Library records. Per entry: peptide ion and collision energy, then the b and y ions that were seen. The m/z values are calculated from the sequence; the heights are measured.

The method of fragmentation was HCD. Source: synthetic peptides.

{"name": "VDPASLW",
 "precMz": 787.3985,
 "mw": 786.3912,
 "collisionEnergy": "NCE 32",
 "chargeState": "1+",
 "msms": [[205.10,661,"y_1"],[215.10,138,"b_2"],[312.16,338,"b_3"],[318.18,230,"y_2"],[383.19,307,"b_4"],[405.21,92,"y_3"],[470.22,569,"b_5"],[476.25,31,"y_4"],[573.30,999,"y_5"],[583.31,492,"b_6"]]}

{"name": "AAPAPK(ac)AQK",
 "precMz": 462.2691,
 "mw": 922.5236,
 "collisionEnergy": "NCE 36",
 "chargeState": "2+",
 "msms": [[143.08,110,"b_2"],[147.11,120,"y_1"],[240.13,80,"b_3"],[275.17,10,"y_2"],[307.19,350,"y_5^2"],[311.17,10,"b_4"],[342.71,30,"y_6^2"],[346.21,150,"y_3"],[391.23,180,"y_7^2"],[516.31,80,"y_4"],[613.37,999,"y_5"],[684.40,250,"y_6"],[781.46,160,"y_7"]]}

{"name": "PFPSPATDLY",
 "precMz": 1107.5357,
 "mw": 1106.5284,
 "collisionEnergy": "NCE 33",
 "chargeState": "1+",
 "msms": [[245.13,390,"b_2"],[295.17,50,"y_2"],[342.18,60,"b_3"],[429.21,150,"b_4"],[511.24,40,"y_4"],[526.27,20,"b_5"],[582.28,10,"y_5"],[597.30,70,"b_6"],[679.33,999,"y_6"],[698.35,70,"b_7"],[766.36,90,"y_7"],[813.38,130,"b_8"],[863.41,569,"y_8"],[926.46,80,"b_9"],[1010.48,130,"y_9"]]}